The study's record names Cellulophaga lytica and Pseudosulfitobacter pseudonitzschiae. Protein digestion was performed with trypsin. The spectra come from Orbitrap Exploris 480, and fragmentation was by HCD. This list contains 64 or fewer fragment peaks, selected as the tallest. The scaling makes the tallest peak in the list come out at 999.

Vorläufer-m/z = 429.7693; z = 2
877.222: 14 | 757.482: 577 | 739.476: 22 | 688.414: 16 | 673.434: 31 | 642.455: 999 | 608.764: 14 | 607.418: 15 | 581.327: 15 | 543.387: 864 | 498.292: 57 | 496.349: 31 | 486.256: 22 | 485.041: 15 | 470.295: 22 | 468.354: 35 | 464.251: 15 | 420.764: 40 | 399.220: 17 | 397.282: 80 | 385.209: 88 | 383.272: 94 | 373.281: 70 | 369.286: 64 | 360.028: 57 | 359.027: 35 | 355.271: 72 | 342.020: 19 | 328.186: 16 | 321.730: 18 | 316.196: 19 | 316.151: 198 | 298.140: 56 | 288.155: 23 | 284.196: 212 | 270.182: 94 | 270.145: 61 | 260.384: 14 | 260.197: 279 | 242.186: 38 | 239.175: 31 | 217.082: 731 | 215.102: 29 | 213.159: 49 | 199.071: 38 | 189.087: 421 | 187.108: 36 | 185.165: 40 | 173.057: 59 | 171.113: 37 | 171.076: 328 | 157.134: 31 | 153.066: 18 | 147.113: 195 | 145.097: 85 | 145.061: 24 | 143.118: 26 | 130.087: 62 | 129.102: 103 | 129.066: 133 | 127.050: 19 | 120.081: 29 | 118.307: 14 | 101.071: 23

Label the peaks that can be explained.
129.102 (y1-H2O); 130.087 (y1-NH3); 143.118 (internal LG-CO); 147.113 (y1); 171.113 (internal LG); 185.165 (internal VL-CO); 187.108 (internal DV-CO); 189.087 (a2); 199.071 (b2-H2O); 213.159 (internal VL); 215.102 (internal DV); 217.082 (b2); 242.186 (y2-H2O); 260.197 (y2); 270.182 (internal VLG); 284.196 (internal LGL); 288.155 (a3); 298.140 (b3-H2O); 316.151 (b3); 321.730 (y6 2+); 328.186 (internal DVL); 355.271 (y3-H2O); 373.281 (y3); 385.209 (internal DVLG); 397.282 (internal LGLL); 420.764 (precursor-H2O 2+); 486.256 (b5); 543.387 (y5); 581.327 (b6-H2O); 642.455 (y6); 739.476 (y7-H2O); 757.482 (y7)

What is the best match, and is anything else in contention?
TDVLGLLK
Probability correct: 99%

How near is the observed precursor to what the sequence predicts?
By calculation the m/z is 429.7684, which means an error of +2.1 ppm.

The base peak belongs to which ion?
The m/z 642.455 peak is y6, meaning the last 6 residues (VLGLLK), charge 1+.